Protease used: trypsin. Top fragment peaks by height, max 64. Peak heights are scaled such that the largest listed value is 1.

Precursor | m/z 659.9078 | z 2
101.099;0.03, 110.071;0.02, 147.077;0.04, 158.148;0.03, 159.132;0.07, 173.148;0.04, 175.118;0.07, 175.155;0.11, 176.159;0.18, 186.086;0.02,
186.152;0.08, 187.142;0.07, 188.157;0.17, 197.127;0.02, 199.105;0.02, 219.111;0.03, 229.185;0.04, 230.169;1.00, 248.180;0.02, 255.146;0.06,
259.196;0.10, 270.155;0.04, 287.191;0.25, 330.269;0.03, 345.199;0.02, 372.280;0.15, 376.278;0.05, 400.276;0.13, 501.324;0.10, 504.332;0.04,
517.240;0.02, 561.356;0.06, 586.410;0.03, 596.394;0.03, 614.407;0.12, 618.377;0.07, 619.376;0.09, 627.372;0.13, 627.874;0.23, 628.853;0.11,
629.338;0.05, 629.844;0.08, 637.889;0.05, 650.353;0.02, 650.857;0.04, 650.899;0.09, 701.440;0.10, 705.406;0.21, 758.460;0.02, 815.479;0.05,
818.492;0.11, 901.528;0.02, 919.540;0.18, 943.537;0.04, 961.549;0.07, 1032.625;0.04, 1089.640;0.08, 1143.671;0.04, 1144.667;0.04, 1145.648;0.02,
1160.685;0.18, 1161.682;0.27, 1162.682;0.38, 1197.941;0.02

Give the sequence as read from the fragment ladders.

The precursor ion (m/z 659.9078, charge 2+) has a neutral mass of 1317.801 Da.

y ions: C-terminus first, starting mass water plus a proton (19.018):
y1 376.278: +357.260 = K(+229.16)
y2 504.332: +128.054 = Q
y3 561.356: +57.024 = G
y4 618.377: +57.021 = G
y5 705.406: +87.029 = S
y6 818.492: +113.086 = L/I
y7 919.540: +101.048 = T
y8 1032.625: +113.085 = L/I
Spacing between the final y ion and MH+: 286.18 = G with the terminal +229.16

b ladder, read from the N-terminal end, beginning with a proton (1.007):
b1 287.191: +286.184 = G with the terminal +229.16
b2 400.276: +113.085 = L/I
b3 501.324: +101.048 = T
b4 614.407: +113.083 = L/I
b5 701.440: +87.033 = S
b6 758.460: +57.020 = G
b7 815.479: +57.019 = G
b8 943.537: +128.058 = Q
Interval from the last b ion to the full peptide (MH+ less H2O): 357.26 = K(+229.16)

Result: (+229.16)-GITLSGGQK(+229.16), 1317.802 Da (calculated). These steps cannot tell L from I.

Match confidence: high, 99%
Peak labels:
- y1 +K(+229.16), 376.278
- y2 +Q, 504.332
- y3 +G, 561.356
- y4 +G, 618.377
- y5 +S, 705.406
- y6 +L, 818.492
- y7 +T, 919.540
- y8 +I, 1032.625
- b1 +(+229.16)-G, 287.191
- b2 +I, 400.276
- b3 +T, 501.324
- b4 +L, 614.407
- b5 +S, 701.440
- b6 +G, 758.460
- b7 +G, 815.479
- b8 +Q, 943.537
- y7-H2O, 901.528
- b4-H2O, 596.394
- a1, 259.196
- a2, 372.280
- a4, 586.410
- precursor-H2O²⁺, 650.899
- intact tag, 230.169